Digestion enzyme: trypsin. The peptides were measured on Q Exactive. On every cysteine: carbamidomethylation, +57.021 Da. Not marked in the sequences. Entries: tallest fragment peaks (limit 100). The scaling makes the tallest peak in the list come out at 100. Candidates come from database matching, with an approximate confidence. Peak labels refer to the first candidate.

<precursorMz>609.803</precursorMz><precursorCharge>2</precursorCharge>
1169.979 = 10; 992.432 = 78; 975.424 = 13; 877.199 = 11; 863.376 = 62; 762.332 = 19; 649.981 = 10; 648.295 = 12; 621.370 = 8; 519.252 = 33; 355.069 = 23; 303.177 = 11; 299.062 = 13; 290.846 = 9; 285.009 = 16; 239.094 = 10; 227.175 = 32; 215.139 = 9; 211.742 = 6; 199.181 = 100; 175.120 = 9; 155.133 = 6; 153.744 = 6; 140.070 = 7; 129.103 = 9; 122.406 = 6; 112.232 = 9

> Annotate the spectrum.
y1+ at 175.120, a2+ at 199.181, b2+ at 227.175, y2+ at 303.177, y4+ at 519.252, y5+ at 648.295, y6+ at 762.332, y7+ at 863.376, y8+ at 992.432

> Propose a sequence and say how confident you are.
#1 LLETNESEQR, probability 0.99

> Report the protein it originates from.
HDOD domain-containing protein (TPE_2293, S5ZQ42, Treponema pedis), residues 318 to 327.